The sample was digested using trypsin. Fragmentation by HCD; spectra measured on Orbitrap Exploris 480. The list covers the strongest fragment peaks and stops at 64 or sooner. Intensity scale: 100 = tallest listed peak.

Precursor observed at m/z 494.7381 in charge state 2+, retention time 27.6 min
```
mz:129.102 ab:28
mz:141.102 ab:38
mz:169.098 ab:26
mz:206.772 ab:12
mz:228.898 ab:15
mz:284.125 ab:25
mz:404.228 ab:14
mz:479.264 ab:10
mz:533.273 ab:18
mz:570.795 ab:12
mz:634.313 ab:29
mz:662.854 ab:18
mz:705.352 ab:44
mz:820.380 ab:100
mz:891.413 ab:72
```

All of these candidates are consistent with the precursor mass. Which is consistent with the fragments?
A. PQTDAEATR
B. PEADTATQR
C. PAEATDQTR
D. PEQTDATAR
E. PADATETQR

E, peptide PADATETQR. Ion matches (b and y): 1 for A, 2 for B, 4 for C, 3 for D and 8 for E.

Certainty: secure
Peak labels: 820.380 y7 | 891.413 y8 | 705.352 y6 | 141.102 a2 | 634.313 y5 | 169.098 b2 | 284.125 b3 | 533.273 y4 | 404.228 y3